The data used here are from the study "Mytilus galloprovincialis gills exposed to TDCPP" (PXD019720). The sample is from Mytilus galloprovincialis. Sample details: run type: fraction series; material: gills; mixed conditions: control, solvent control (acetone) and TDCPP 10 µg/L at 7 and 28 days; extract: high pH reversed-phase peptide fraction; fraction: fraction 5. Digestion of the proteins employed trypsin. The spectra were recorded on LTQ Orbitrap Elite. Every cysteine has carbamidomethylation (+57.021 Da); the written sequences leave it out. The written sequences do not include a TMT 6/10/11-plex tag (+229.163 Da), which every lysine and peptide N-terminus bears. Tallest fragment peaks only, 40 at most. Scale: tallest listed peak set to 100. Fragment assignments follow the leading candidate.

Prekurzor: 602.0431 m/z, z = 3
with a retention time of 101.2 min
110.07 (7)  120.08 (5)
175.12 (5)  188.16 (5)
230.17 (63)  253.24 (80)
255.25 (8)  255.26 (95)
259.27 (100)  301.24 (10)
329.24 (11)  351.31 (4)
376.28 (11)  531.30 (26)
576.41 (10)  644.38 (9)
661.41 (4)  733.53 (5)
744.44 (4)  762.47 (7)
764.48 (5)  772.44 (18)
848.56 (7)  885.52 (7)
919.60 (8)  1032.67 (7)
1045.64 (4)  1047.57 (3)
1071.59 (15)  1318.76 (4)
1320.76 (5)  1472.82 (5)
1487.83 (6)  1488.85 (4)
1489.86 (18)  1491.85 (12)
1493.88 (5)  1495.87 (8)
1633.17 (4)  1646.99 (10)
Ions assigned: 376.28 y1, 733.53 y2, 848.56 y3, 919.60 y4, 1032.67 y5, 329.24 b1, 531.30 b3, 644.38 b4, 772.44 b5, 885.52 b6, 1071.59 b8, 301.24 a1, 744.44 a5, 230.17 intact tag
Peptide matches: {"VSDIQIADKK": "99%"}
PTMs: only the fixed ones
Chemical formula: C72[13C]12H145N16[15N]3O23
Theoretical neutral mass: 1803.1074 Da
Precursor mass error: +0.0 ppm
Matched intensity: 32%
Bonds covered: 8 of 9
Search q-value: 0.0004
Protein's organism: Mytilus galloprovincialis
Measured neutral mass: 1803.107 Da
Order taken from the database: S2-D3